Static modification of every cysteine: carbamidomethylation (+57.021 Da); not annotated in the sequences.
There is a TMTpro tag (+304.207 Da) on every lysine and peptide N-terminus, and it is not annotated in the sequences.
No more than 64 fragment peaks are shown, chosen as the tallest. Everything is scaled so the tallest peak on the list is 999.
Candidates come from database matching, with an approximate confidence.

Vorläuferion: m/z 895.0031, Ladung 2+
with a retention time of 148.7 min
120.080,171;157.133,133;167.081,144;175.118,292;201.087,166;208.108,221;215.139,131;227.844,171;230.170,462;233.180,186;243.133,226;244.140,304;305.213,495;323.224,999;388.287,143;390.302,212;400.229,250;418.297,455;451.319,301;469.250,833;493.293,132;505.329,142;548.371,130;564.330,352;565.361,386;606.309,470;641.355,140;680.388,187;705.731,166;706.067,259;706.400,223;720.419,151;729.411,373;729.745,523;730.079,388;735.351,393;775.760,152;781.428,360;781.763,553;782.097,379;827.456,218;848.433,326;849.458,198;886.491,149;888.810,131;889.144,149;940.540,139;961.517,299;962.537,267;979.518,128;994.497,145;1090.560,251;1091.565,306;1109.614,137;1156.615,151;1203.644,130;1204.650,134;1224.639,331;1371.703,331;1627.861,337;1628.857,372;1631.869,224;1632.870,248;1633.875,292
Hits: {"ISQSELFDNK": "99%"}
Modified residues: only the fixed ones; Share of listed intensity explained: 25%; Bonds covered: 9 of 9; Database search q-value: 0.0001; Protein's organism: Homo sapiens
Assigned peaks: 451.319 = y(1), 565.361 = y(2), 680.388 = y(3), 827.456 = y(4), 940.540 = y(5), 1156.615 = y(7), 1371.703 = y(9), 418.297 = b(1), 505.329 = b(2), 720.419 = b(4), 849.458 = b(5), 962.537 = b(6), 1109.614 = b(7), 1224.639 = b(8), 390.302 = a(1), 886.491 = precursor-NH3^2, 120.080 = imm(F), 305.213 = whole tag

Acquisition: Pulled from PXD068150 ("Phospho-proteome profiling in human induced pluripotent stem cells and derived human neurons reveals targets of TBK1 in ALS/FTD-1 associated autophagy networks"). Derived from Homo sapiens. Recorded for this sample: method: TMTpro 18-plex, Orbitrap HCD MS2. Protein cleavage by trypsin. Fragmentation by HCD.